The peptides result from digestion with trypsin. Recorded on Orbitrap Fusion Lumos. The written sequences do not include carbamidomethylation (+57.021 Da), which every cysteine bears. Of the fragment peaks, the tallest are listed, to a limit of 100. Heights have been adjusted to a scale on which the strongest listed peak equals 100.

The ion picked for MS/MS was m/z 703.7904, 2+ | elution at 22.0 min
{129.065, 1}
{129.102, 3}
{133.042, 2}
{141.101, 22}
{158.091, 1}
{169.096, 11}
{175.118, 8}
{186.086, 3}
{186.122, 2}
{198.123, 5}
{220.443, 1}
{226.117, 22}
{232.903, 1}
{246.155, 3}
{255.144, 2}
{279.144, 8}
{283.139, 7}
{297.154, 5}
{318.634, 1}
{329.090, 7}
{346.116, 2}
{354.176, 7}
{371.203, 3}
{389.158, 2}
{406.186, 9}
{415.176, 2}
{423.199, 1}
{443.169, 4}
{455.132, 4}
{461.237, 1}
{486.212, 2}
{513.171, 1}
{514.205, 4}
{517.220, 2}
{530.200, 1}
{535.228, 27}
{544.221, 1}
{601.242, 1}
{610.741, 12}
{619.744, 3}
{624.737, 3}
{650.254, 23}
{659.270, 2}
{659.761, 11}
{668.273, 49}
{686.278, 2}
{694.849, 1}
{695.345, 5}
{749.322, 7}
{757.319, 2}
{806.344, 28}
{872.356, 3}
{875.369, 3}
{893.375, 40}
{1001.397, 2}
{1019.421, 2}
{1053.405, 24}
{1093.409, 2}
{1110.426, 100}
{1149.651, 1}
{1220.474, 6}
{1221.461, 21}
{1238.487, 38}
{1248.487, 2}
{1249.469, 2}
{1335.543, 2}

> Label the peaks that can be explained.
133.04: Imm-C(cam)
141.10: a2
158.09: y1-NH3
169.10: b2
175.12: y1
186.09: internal-QG
198.12: internal-PQ-CO
226.12: internal-PQ
246.16: y2
279.14: b3-H2O
283.14: internal-PQG
297.15: b3
346.12: internal-QGC
354.18: b4
389.16: y3-NH3
406.19: y3
443.17: internal-PQGC
486.21: a5
514.21: b5
517.22: y4-H2O
530.20: internal-PQGCS
535.23: y4
601.24: b6
610.74: y11-H2O++
619.74: y11++
650.25: y5
659.27: y12-H2O++
659.76: y12-NH3++
668.27: y12++
749.32: y6
757.32: b8
806.34: y7
872.36: b9
875.37: y8-H2O
893.38: y8
1001.40: b10
1053.41: y9
1093.41: y10-NH3
1110.43: y10
1220.47: y11-H2O
1221.46: y11-NH3
1238.49: y11
1335.54: y12

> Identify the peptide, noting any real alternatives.
APQGCSGVDECAR
Chance of being right: 99%